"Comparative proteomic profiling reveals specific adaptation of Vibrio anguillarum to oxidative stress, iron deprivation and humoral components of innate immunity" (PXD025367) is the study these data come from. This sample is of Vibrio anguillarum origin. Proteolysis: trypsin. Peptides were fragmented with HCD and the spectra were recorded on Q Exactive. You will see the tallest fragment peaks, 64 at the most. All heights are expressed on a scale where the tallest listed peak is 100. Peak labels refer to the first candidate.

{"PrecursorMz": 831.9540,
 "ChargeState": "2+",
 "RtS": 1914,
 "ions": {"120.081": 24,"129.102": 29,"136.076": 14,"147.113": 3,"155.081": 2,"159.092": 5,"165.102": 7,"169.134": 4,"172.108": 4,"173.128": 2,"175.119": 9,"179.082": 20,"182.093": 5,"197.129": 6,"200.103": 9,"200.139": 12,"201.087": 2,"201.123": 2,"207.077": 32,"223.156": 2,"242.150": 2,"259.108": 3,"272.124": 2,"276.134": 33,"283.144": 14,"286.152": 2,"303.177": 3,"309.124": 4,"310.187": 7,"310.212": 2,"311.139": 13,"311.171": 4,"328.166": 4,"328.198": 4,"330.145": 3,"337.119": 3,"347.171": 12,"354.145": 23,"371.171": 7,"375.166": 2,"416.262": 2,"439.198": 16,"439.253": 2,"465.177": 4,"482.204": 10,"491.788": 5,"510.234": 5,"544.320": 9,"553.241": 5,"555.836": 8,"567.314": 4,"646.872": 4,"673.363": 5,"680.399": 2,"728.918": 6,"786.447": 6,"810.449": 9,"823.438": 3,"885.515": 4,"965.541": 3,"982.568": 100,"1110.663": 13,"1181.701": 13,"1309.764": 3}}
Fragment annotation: 175.119 (y1+ +R); 303.177 (y2+ +Q); 416.262 (y3+ +I); 544.320 (y4+ +Q); 673.363 (y5+ +E); 786.447 (y6+ +I); 885.515 (y7+ +V); 982.568 (y8+ +P); 491.788 (y8++); 1110.663 (y9+ +K); 555.836 (y9++); 1181.701 (y10+ +A); 1309.764 (y11+ +Q); 728.918 (y12++ +F); 207.077 (b1+ +(carb)-Y); 354.145 (b2+ +F); 482.204 (b3+ +Q); 553.241 (b4+ +A); 286.152 (y2-NH3+); 965.541 (y8-NH3+); 646.872 (y11-NH3++); 465.177 (b3-NH3+); 179.082 (a1+); 823.438 (precursor-NH3++); 169.134 (internal PV-CO); 172.108 (internal QA-CO); 197.129 (internal PV); 200.103 (internal QA); 200.139 (internal AK); 242.150 (internal QI); 276.134 (internal FQ); 310.212 (internal PVI); 328.198 (internal QAK); 347.171 (internal FQA); 439.253 (internal PVIE); 567.314 (internal PVIEQ); 680.399 (internal PVIEQI); 120.081 (imm(F)); 136.076 (imm(Y))
Plausible peptides:
- (carb)-YFQAKPVIEQIQR (0.90)
Molecular formula: C76H119N21O21 | Precursor error: +2.7 ppm | Intensity explained: 74% | Backbone bonds with an ion: 12 of 12 | Protein's organism: Vibrio anguillarum | Neutral mass: 1661.893 Da | Order not shown by the fragments: none